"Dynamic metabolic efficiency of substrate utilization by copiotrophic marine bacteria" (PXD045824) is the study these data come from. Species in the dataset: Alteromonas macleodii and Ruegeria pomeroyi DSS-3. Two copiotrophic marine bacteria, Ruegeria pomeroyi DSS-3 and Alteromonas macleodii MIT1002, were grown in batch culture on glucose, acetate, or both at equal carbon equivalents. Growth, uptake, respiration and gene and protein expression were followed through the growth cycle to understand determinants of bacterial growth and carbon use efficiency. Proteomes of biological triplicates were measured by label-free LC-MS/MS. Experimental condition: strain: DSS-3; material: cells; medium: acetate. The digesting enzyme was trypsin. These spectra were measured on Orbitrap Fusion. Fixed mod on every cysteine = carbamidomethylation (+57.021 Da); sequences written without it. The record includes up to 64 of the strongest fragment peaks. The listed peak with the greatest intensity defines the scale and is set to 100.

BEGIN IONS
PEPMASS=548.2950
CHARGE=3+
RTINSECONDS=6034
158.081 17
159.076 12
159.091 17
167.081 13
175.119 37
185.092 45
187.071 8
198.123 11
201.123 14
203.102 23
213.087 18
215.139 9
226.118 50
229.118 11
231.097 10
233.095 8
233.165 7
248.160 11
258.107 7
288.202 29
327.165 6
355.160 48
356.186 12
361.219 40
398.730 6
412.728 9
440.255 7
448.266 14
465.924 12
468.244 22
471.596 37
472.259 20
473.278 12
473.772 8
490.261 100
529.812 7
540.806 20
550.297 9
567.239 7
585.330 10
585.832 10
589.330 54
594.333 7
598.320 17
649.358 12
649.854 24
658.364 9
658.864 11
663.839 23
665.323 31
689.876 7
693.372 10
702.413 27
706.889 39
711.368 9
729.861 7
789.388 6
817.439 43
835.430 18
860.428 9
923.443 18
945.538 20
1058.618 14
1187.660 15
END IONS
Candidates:
1. ETPQEIKDLVESVR (prob. 99%)
Modified residues: none
Error: +3.5 ppm
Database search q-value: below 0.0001
Species: Ruegeria pomeroyi
Neutral mass: 1641.863 Da
Identified fragments:
m/z 175.12: y1
m/z 361.22: y3
m/z 490.26: y4
m/z 589.33: y5
m/z 702.41: y6
m/z 817.44: y7
m/z 945.54: y8
m/z 1058.62: y9
m/z 529.81: y9(2+)
m/z 1187.66: y10
m/z 594.33: y10(2+)
m/z 658.36: y11(2+)
m/z 706.89: y12(2+)
m/z 471.60: y12(3+)
m/z 231.10: b2
m/z 585.33: y10-H2O(2+)
m/z 649.36: y11-H2O(2+)
m/z 649.85: y11-NH3(2+)
m/z 213.09: b2-H2O
m/z 567.24: b5-H2O
m/z 923.44: b8-H2O
m/z 203.10: a2
m/z 198.12: int. PQ-CO
m/z 201.12: int. DL-CO
m/z 226.12: int. PQ
m/z 229.12: int. DL
m/z 258.11: int. QE
m/z 327.17: int. TPQ
m/z 355.16: int. PQE
m/z 468.24: int. PQEI
m/z 711.37: int. PQEIKD
m/z 585.83: y10-H2O(2+) M+1
m/z 658.86: y11(2+) M+1